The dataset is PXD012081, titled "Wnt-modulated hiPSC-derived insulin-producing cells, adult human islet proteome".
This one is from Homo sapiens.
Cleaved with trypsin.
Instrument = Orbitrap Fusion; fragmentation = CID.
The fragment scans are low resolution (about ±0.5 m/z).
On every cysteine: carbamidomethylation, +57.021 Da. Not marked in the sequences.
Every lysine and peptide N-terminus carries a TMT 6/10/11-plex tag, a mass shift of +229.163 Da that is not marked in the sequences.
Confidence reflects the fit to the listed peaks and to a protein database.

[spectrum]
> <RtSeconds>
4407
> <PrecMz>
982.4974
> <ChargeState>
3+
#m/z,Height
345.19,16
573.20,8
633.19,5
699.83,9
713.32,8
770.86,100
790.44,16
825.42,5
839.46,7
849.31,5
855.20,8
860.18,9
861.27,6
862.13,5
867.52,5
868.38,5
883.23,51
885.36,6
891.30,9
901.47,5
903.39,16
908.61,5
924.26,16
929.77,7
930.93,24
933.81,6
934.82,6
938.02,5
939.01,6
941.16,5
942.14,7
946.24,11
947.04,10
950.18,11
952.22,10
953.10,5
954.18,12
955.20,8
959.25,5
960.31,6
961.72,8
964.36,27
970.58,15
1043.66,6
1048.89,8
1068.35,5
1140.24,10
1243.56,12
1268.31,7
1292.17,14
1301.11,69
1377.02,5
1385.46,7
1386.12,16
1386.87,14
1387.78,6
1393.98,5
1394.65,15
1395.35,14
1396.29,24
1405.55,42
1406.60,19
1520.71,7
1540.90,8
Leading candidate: DCQLNAHKDHQYQFLEDAVR (secure)
PTMs: only the fixed ones; Elemental formula: C122[13C]8H199N35[15N]2O39S; Calculated mass: 2944.4656 Da; Neutral mass: 2944.470 Da
Assignments:
849.31 y_7
1405.55 y_11
1520.71 y_12
1043.66 y_15 2+
633.19 b_3
860.18 b_5
1068.35 b_7
713.32 b_8 2+
1540.90 b_9
770.86 b_9 2+
839.46 b_10 2+
1048.89 b_13 2+
699.83 b_13 3+
1243.56 b_16 2+
1386.12 b_19 2+
345.19 y_3 or b_1
903.39 b_11 2+ or a_6
1292.17 b_17-H2O 2+ or y_19-H2O 2+
1301.11 y_19 2+ or b_17 2+
861.27 b_5 iso1
1406.60 y_11 iso1